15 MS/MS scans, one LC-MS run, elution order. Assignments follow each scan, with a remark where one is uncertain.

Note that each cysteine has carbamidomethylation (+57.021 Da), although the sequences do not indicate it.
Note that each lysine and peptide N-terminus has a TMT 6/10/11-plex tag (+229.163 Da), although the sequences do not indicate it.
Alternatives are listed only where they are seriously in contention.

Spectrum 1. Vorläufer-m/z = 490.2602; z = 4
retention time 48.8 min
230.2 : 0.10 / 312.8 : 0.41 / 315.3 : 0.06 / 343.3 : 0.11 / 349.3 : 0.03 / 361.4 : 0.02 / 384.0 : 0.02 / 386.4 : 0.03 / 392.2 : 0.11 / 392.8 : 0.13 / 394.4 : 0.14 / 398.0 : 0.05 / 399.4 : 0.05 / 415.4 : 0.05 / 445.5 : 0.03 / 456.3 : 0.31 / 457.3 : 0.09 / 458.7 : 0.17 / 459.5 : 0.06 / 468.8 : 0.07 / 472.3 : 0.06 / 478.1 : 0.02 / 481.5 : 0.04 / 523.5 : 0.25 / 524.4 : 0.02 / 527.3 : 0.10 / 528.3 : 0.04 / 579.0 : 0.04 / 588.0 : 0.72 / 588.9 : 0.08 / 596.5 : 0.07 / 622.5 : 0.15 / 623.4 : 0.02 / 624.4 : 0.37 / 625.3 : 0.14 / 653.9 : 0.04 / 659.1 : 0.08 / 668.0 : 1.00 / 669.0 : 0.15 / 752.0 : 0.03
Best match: SLKEEECPAGSHR
How sure: firm
Protein match: Tumor necrosis factor receptor superfamily member 10D (TNFRSF10D, Q9UBN6) | Protein's organism: Homo sapiens
Ions assigned: y6++ at 312.8, y7++ at 392.8, b3++ at 394.4, y3 at 399.4, y4 at 456.3, b5++ at 523.5, y5 at 527.3, y5 M+1 at 528.3, b6++ at 588.0, y6 at 624.4, y6 M+1 at 625.3, b7-H2O++ at 659.1, b7++ at 668.0, b9++ at 752.0

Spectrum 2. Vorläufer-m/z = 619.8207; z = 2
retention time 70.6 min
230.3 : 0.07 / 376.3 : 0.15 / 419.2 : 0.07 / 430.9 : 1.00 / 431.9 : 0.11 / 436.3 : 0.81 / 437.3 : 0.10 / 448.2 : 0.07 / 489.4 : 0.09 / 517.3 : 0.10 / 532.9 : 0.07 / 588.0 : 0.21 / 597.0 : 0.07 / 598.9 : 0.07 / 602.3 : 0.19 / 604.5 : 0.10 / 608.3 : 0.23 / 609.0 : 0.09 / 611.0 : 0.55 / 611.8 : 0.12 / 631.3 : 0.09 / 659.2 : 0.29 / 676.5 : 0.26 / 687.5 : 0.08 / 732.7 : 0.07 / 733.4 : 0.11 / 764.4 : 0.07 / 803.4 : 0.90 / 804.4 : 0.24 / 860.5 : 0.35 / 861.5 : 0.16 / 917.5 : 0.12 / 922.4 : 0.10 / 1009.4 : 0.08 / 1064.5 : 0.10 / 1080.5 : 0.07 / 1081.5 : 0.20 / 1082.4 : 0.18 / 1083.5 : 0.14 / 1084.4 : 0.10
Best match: SSLNGDNFR
How sure: firm
Protein match: Leucyl-cystinyl aminopeptidase (LNPEP, Q9UIQ6) | Protein's organism: Homo sapiens
Ions assigned: a2 at 376.3, y3-NH3 at 419.2, y3 at 436.3, y3 M+1 at 437.3, a3 at 489.4, b3 at 517.3, y5 at 608.3, prec-H2O++ at 611.0, b4 at 631.3, b6 at 803.4, b6 M+1 at 804.4, b7 at 917.5, y8 at 922.4, b8 at 1064.5

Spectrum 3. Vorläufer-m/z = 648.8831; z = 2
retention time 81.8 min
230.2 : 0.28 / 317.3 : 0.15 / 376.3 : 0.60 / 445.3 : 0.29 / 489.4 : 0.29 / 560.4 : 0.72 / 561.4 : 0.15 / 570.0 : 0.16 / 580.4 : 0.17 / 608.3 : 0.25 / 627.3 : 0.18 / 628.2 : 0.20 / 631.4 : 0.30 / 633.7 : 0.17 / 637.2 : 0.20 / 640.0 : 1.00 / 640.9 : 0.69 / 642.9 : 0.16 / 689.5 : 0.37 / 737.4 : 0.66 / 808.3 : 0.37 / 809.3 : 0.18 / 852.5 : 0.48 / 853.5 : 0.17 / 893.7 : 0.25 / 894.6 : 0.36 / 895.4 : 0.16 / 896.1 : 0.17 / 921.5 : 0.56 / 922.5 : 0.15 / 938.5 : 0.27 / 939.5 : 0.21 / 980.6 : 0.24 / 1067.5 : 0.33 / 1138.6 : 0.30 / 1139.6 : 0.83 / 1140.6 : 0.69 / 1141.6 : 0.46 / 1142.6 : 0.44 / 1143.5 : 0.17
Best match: SQYEALK
How sure: firm
Protein match: TRAF3-interacting JNK-activating modulator (TRAF3IP3, Q9Y228) | Protein's organism: Homo sapiens
Ions assigned: b1 at 317.3, y1 at 376.3, b2 at 445.3, y2 at 489.4, y3 at 560.4, y3 M+1 at 561.4, a3 at 580.4, b3 at 608.3, prec-H2O++ at 640.0, y4 at 689.5, b4 at 737.4, b5 at 808.3, b5 M+1 at 809.3, y5 at 852.5, y5 M+1 at 853.5, b6 at 921.5, b6 M+1 at 922.5, y6 at 980.6

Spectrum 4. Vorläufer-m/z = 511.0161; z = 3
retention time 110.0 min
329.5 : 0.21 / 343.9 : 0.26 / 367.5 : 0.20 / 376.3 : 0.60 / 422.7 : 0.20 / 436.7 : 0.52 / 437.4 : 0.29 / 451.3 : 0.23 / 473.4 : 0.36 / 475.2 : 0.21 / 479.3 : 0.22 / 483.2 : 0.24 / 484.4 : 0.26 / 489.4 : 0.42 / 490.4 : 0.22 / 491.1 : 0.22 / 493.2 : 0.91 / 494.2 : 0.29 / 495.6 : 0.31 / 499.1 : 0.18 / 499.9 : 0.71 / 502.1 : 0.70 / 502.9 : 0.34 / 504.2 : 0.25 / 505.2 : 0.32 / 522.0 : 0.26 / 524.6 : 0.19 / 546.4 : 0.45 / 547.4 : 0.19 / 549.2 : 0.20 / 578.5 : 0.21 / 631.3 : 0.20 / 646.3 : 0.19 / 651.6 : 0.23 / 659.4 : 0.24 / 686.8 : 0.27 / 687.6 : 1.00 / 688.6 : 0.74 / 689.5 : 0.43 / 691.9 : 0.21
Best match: KVWIGIK
How sure: firm
Protein match: Vesicle-fusing ATPase (NSF, P46459) | Protein's organism: Homo sapiens
Ions assigned: b2++ at 343.9, y1 at 376.3, y2 at 489.4, b4++ at 493.2, prec-H2O+++ at 505.2, b5++ at 522.0, y3 at 546.4, y3 M+1 at 547.4, b6++ at 578.5, y4 at 659.4

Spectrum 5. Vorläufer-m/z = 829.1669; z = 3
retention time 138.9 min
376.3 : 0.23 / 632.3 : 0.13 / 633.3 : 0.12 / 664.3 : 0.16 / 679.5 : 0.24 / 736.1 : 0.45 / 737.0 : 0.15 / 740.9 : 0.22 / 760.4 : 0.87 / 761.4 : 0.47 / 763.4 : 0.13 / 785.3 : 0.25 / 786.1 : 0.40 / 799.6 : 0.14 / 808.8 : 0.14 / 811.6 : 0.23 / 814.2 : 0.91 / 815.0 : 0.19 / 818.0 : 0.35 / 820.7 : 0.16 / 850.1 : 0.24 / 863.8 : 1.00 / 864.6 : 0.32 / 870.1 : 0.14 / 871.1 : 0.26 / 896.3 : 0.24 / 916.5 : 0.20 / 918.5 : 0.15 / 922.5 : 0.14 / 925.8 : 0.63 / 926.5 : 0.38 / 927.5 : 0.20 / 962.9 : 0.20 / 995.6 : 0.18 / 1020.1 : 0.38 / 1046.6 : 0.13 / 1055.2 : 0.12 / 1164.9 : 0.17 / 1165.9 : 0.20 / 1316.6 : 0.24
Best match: SWETKPGLLVGVPGMVK
How sure: good
Protein match: Glutathione hydrolase 7 (GGT7, Q9UJ14) | Protein's organism: Homo sapiens
Ions assigned: y1 at 376.3, b3 at 632.3, b8++ at 679.5, b9++ at 736.1, y5 at 760.4, y5 M+1 at 761.4, b10++ at 785.3, b11++ at 814.2, b12++ at 863.8, y7 at 916.5, b16-H2O++ at 1046.6

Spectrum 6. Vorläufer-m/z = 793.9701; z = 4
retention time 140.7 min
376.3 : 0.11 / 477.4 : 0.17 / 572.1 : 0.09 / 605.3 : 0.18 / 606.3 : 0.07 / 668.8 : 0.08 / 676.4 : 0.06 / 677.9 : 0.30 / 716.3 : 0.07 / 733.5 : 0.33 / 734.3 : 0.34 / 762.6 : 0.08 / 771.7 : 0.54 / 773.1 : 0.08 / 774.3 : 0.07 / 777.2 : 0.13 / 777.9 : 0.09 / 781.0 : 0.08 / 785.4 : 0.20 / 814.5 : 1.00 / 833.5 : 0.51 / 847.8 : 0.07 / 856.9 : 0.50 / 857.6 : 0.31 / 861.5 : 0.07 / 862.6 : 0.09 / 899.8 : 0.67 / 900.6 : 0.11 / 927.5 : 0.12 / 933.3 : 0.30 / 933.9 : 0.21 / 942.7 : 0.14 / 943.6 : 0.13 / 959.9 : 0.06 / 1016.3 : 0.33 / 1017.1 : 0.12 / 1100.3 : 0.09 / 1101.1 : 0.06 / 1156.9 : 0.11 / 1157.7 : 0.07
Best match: IGYPKPALLHSTFFPALQGAQTK
How sure: good
Protein match: Tryptophan--tRNA ligase, cytoplasmic (WARS1, P23381) | Protein's organism: Homo sapiens
Ions assigned: y1 at 376.3, y2 at 477.4, y9++ at 572.1, y3 at 605.3, y3 M+1 at 606.3, y4 at 676.4, b14+++ at 677.9, y5-NH3 at 716.3, y5 at 733.5, b17+++ at 771.7, b18+++ at 814.5, b19+++ at 833.5, b20+++ at 856.9, y6 at 861.5, b21+++ at 899.8, b22+++ at 933.3, b13++ at 942.7, b14++ at 1016.3, b16++ at 1100.3, b17++ at 1156.9

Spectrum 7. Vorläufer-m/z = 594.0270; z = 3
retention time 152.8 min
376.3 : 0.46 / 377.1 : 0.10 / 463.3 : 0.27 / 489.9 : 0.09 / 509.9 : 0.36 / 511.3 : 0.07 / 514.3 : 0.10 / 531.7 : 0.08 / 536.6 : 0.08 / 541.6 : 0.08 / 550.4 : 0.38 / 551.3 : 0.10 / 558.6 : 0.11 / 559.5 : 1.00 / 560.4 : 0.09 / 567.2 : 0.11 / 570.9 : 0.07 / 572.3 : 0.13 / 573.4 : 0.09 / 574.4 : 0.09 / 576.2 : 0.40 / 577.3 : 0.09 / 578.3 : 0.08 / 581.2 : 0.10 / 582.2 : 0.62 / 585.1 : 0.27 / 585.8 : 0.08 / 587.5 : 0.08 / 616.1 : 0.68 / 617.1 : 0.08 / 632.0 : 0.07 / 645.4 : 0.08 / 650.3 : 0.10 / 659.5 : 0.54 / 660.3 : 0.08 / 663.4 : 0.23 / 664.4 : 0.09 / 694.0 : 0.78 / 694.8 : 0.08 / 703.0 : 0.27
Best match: YGEVLNLVLSSK
How sure: good
Protein match: DnaJ homolog subfamily C member 17 (DNAJC17, Q9NVM6) | Protein's organism: Homo sapiens
Ions assigned: y1 at 376.3, y1 M+1 at 377.1, y2 at 463.3, b7++ at 509.9, y3 at 550.4, b8++ at 559.5, b9++ at 616.1, y4-H2O at 645.4, b10++ at 659.5, y4 at 663.4, y4 M+1 at 664.4, b11++ at 703.0

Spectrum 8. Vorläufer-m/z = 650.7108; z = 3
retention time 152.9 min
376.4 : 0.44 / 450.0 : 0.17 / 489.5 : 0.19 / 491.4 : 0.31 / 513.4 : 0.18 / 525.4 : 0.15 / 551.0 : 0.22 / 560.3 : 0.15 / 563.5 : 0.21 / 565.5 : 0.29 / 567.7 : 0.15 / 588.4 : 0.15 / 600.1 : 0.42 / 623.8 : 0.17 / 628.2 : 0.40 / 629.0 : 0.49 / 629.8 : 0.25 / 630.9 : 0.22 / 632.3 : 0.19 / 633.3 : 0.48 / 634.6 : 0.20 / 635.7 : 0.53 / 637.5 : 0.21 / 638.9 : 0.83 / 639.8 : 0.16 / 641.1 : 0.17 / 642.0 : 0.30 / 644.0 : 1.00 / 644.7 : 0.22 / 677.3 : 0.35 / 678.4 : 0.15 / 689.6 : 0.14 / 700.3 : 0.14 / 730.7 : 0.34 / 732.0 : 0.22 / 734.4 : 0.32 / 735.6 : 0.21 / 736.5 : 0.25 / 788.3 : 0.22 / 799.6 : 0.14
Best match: MLIIVVSGSSGWDK
How sure: good
Protein match: Histamine N-methyltransferase (HNMT, P50135) | Protein's organism: Homo sapiens
Ions assigned: y1 at 376.4, y2 at 491.4, b9++ at 565.5, b10-H2O++ at 600.1, b11++ at 637.5, y3 at 677.3, y3 M+1 at 678.4, b4 at 700.3, b12++ at 730.7, y4 at 734.4, b5 at 799.6

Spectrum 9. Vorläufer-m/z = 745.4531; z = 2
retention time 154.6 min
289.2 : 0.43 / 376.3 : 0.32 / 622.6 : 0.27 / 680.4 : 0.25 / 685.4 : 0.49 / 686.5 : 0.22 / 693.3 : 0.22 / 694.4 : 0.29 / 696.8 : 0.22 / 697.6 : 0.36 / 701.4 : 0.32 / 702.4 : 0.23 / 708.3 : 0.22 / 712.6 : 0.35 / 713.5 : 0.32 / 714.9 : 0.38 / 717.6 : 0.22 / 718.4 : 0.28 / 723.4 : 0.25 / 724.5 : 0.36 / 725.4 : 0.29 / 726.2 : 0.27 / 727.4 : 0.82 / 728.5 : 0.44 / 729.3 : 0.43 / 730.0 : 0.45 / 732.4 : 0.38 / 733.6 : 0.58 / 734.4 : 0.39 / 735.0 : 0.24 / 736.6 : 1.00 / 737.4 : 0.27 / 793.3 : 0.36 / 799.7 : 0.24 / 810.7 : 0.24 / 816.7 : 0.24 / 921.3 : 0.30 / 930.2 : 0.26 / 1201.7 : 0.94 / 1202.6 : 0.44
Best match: LLLQLYLDNR
How sure: good
Protein match: COMM domain-containing protein 2 (COMMD2, Q86X83) | Protein's organism: Homo sapiens
Ions assigned: y2 at 289.2, b4-NH3 or y5 at 680.4, b4 at 697.6, prec-H2O++ at 736.6, y6 at 793.3, b5 at 810.7, y7 at 921.3, b8 at 1201.7, b8 M+1 at 1202.6

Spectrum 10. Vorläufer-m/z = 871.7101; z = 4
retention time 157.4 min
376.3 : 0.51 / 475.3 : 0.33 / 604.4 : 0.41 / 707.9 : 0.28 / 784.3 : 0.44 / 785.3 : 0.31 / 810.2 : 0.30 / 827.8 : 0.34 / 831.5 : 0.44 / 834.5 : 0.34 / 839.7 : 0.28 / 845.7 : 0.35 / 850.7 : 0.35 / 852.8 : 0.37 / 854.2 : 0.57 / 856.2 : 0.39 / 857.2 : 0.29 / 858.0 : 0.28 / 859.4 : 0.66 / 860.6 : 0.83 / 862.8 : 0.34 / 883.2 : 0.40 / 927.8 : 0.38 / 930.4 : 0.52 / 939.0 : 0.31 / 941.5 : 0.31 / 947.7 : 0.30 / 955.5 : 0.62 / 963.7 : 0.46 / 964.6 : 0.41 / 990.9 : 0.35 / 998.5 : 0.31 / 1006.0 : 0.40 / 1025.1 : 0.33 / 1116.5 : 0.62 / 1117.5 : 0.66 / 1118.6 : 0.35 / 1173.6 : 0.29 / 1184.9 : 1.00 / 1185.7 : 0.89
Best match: LSQSGEVGEPAGTDPGLDDLDVALSNLEVK
How sure: tentative
Ions assigned: y1 at 376.3, y2 at 475.3, y3 at 604.4, b15++ at 827.8, y5 or b6 at 831.5, b9 at 1116.5, y21++ at 1184.9

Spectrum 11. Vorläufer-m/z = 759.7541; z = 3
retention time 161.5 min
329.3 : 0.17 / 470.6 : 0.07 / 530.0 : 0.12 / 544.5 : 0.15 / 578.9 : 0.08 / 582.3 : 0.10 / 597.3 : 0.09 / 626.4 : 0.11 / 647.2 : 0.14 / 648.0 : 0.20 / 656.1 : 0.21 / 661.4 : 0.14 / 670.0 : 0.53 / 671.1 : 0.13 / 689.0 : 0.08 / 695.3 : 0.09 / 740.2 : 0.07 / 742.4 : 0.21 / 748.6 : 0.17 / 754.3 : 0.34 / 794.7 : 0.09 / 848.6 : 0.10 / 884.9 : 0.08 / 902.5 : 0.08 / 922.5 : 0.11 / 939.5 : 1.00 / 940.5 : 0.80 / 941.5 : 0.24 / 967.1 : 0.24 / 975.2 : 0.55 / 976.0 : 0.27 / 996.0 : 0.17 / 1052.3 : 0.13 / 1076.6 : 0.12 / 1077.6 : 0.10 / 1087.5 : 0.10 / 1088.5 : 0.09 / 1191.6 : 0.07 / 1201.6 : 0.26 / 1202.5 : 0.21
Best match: VPSIEFNANHPFLFFIR
How sure: firm
Protein match: Serpin B10 (SERPINB10, P48595) | Protein's organism: Homo sapiens
Ions assigned: b1 at 329.3, y7++ at 470.6, b8++ at 544.5, y4 at 582.3, b4 at 626.4, b10++ at 670.0, y5 at 695.3, b13++ at 848.6, b6 at 902.5, y7 at 939.5, y16++ at 975.2, b15++ at 996.0, b16++ at 1052.3, y8 at 1076.6, y8 M+1 at 1077.6, b8 at 1087.5, b9 at 1201.6, b9 M+1 at 1202.5

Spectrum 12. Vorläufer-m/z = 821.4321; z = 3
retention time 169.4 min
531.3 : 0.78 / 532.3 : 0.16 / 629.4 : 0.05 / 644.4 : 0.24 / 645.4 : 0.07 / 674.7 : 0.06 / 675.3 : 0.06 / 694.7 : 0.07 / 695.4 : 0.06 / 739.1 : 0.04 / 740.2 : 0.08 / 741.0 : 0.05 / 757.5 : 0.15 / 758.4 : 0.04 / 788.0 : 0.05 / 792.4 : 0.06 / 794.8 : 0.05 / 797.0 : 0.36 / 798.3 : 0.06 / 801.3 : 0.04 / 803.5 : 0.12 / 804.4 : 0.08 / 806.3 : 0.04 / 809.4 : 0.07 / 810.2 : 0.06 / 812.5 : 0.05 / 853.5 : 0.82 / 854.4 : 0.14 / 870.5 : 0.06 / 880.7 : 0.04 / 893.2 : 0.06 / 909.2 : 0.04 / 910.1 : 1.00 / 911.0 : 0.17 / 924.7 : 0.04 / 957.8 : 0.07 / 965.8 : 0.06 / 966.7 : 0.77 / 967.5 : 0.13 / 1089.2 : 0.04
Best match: APAACLNFNCMLILLPVCR
How sure: good
Protein match: NADPH oxidase 2 (CYBB, P04839) | Protein's organism: Homo sapiens
Ions assigned: y4 at 531.3, y4 M+1 at 532.3, y5 at 644.4, y5 M+1 at 645.4, b11++ at 740.2, y6 at 757.5, y6 M+1 at 758.4, b12++ at 797.0, b13++ at 853.5, y7 at 870.5, b14++ at 910.1, b15++ at 966.7

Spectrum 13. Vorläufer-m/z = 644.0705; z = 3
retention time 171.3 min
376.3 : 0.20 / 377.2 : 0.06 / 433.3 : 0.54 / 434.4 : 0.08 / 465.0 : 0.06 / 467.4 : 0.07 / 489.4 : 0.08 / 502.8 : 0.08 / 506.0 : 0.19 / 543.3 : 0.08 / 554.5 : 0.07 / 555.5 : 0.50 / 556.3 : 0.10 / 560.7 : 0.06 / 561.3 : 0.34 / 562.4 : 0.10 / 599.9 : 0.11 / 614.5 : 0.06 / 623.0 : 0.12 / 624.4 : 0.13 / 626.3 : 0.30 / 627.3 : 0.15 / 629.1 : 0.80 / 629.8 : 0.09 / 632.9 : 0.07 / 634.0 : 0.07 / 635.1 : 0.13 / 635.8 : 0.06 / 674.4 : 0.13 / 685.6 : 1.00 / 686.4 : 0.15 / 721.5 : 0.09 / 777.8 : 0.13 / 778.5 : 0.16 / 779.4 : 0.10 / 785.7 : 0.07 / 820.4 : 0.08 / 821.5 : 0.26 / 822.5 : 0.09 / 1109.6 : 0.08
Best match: LIPVMLGGVFIQGK
How sure: good
Protein match: Adenosine 3'-phospho 5'-phosphosulfate transporter 2 (SLC35B3, Q9H1N7) | Protein's organism: Homo sapiens
Ions assigned: y1 at 376.3, y1 M+1 at 377.2, y2 at 433.3, y2 M+1 at 434.4, y7++ at 489.4, b8++ at 506.0, y3-H2O at 543.3, b9++ at 555.5, y3 at 561.3, y3 M+1 at 562.4, a4 at 624.4, b10++ at 629.1, y4 at 674.4, b11++ at 685.6, y5 at 821.5, y5 M+1 at 822.5, b9 at 1109.6

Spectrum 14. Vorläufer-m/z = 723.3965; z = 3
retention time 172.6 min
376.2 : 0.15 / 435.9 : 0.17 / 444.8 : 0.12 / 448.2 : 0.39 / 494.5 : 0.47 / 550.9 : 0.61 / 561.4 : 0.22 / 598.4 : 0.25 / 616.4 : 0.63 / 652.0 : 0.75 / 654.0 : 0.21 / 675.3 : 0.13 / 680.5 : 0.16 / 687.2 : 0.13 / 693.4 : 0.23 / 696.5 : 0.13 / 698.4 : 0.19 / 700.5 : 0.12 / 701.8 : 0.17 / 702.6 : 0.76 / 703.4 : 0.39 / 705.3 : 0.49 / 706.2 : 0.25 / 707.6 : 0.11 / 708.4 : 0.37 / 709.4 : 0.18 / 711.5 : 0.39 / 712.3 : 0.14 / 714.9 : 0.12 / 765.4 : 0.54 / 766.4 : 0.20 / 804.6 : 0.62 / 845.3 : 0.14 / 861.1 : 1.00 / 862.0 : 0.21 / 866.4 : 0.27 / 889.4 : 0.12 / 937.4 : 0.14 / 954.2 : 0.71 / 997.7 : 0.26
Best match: LSTAQSAVLMATGFIWSR
How sure: good
Protein match: Mitochondrial pyruvate carrier 2 (MPC2, O95563) | Protein's organism: Homo sapiens
Ions assigned: y3 at 448.2, b9++ at 550.9, y4 at 561.4, b10++ at 616.4, b11++ at 652.0, b12-H2O++ at 693.4, b12++ at 702.6, y5 at 708.4, y5 M+1 at 709.4, y6 at 765.4, y6 M+1 at 766.4, b14++ at 804.6, b15++ at 861.1, y7 at 866.4, y8 at 937.4, b16++ at 954.2, b17++ at 997.7

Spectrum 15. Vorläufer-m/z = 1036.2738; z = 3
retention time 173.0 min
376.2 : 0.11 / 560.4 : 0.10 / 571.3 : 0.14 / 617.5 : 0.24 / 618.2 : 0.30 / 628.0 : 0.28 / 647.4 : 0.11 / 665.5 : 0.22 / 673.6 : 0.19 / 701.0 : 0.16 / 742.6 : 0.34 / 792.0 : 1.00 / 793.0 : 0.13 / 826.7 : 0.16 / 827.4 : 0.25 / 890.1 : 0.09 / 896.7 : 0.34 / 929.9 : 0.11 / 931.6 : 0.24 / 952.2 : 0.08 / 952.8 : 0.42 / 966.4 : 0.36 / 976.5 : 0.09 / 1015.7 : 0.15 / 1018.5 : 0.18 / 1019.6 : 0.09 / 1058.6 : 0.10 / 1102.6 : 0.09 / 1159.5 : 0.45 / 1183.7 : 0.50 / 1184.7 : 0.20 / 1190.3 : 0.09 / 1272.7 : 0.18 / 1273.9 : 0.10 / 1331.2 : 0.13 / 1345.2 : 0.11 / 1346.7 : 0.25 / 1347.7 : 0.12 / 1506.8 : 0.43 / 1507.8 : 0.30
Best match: ITYPLGLATLGATVCYPVQSVIIAK
How sure: good
Protein match: MICOS complex subunit MIC27 (APOOL, Q6UXV4) | Protein's organism: Homo sapiens
Ions assigned: y1 at 376.2, y3 at 560.4, b11++ at 665.5, b12++ at 701.0, b13-H2O++ at 742.6, b14-H2O++ at 792.0, b8 at 1058.6, b9 at 1159.5, y9 at 1183.7, y9 M+1 at 1184.7, b10 at 1272.7, b10 M+1 at 1273.9, b23++ at 1331.2, y10 at 1346.7, y10 M+1 at 1347.7, y11 at 1506.8, y11 M+1 at 1507.8

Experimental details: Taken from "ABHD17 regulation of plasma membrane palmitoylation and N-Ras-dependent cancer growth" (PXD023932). This one is from Homo sapiens. Sample conditions: strain: OCI-AML3; material: cells. Proteolytic enzyme: trypsin. Fragmentation | CID. Expect fragment mass errors of up to 0.5 m/z.